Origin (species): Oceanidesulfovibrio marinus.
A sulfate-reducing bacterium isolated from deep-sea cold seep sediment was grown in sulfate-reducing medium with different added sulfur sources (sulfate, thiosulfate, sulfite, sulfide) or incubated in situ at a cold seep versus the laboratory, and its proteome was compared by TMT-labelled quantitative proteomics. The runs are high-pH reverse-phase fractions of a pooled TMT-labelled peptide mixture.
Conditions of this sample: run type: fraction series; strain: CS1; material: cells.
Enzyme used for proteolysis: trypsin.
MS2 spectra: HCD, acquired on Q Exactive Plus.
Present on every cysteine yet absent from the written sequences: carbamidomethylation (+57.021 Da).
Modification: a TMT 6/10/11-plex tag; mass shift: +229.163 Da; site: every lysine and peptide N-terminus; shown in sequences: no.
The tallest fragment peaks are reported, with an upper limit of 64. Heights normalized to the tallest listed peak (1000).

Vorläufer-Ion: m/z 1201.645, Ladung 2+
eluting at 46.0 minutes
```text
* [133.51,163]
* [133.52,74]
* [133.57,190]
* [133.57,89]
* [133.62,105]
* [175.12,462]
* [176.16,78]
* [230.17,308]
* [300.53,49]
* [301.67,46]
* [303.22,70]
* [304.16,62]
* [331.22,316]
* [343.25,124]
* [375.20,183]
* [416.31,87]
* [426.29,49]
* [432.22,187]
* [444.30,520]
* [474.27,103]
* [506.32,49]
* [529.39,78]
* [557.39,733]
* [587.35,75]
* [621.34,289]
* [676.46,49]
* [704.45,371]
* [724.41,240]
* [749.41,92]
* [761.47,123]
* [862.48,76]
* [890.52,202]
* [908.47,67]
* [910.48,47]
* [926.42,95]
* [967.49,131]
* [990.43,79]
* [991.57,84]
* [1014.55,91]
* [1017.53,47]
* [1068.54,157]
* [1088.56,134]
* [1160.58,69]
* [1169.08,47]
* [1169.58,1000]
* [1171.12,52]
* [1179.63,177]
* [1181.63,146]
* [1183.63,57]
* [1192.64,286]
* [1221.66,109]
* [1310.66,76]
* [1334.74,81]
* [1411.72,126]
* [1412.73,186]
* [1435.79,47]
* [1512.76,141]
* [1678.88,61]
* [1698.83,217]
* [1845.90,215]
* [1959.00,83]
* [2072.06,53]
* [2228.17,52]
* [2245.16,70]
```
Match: TLLFGETTELTGGEHLVAER
Estimated confidence: 99%
Mods: only the fixed ones | Molecular formula: C103[13C]4H173N26[15N]O35 | Share of listed intensity explained: 65% | Protein match: D-galactarate dehydratase (DQK91_14340, A0A6P1ZDD1) | Location: 178-197 | Species: Oceanidesulfovibrio marinus | Precursor neutral mass: 2401.275 Da | Peptide ends: one end was not made by the enzyme | Residues the ladder does not order: G13-E14
Peak labels: 175.12 = y(1), 230.17 = cleaved tag, 303.22 = a(1), 304.16 = y(2), 331.22 = b(1), 375.20 = y(3), 416.31 = a(2), 426.29 = b(2)-18, 444.30 = b(2), 474.27 = y(4), 529.39 = a(3), 557.39 = b(3), 587.35 = y(5), 676.46 = a(4), 704.45 = b(4), 724.41 = y(6), 761.47 = b(5), 890.52 = b(6), 908.47 = b(15)^2, 910.48 = y(8), 967.49 = y(9), 991.57 = b(7), 1014.55 = b(17)^2, 1068.54 = y(10), 1181.63 = y(11), 1192.64 = parent-18^2, 1221.66 = b(9), 1310.66 = y(12), 1334.74 = b(10), 1411.72 = y(13), 1412.73 = y(13) isotope, 1435.79 = b(11), 1512.76 = y(14), 1678.88 = b(14), 1698.83 = y(16), 1845.90 = y(17), 2072.06 = y(19), 2228.17 = b(19)